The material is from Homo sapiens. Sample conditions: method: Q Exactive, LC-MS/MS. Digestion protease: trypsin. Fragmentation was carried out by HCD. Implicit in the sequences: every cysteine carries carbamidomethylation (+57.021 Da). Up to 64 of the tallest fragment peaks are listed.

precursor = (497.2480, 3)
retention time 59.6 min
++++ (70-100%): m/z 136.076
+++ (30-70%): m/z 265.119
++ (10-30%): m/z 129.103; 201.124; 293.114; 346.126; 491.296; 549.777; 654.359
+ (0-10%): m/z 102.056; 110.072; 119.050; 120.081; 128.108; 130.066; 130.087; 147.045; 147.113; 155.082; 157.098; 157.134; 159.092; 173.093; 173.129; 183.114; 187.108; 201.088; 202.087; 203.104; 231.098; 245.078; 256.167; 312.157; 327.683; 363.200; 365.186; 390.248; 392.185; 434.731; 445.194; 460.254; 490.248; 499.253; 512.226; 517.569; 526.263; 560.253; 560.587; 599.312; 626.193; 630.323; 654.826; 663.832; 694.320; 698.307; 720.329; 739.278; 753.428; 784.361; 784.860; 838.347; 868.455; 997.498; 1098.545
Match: YEVTEDVYTSRK
Confidence in the match: 99%
Modified residues: none
Formula: C65H100N16O24
Monoisotopic mass: 1488.7096 Da
Bonds covered: 10 of 11
Species: Homo sapiens
Observed mass: 1488.722 Da
Order not shown by the fragments: S10-R11
Fragment annotation: 147.113 = y1, 390.248 = y3, 491.296 = y4, 654.359 = y5, 327.683 = y5++, 753.428 = y6, 868.455 = y7, 434.731 = y7++, 997.498 = y8, 499.253 = y8++, 1098.545 = y9, 549.777 = y9++, 599.312 = y10++, 663.832 = y11++, 293.114 = b2, 392.185 = b3, 129.103 = y1-H2O, 130.087 = y1-NH3, 490.248 = y8-H2O++, 654.826 = y11-H2O++, 265.119 = a2, 173.129 = VT-CO internal, 183.114 = VT-H2O internal, 201.124 = VT internal, 203.104 = TE-CO internal, 231.098 = TE internal, 245.078 = ED internal, 346.126 = TED internal, 445.194 = VTED internal, 102.056 = imm E, 136.076 = imm Y